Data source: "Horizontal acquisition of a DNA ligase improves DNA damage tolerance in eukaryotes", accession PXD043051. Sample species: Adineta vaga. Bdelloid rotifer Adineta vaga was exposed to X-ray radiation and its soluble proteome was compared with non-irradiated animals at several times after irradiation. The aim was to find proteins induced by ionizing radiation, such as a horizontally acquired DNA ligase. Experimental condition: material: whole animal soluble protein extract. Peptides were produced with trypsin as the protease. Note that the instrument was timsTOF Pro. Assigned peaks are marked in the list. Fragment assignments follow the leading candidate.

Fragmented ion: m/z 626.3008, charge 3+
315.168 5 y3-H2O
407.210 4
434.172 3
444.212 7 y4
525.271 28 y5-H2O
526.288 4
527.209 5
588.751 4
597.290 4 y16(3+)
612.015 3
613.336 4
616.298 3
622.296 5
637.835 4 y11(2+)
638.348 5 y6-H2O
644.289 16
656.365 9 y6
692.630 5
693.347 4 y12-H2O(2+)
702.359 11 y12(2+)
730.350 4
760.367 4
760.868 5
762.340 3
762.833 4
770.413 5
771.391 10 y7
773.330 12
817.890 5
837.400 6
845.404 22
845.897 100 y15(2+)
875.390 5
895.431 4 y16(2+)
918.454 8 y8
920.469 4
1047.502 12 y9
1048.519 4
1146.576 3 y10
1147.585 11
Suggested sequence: SVGDDEKVEFDIVQ[-17.0265]GEK
Match confidence: 70%
Measured neutral mass: 1875.881 Da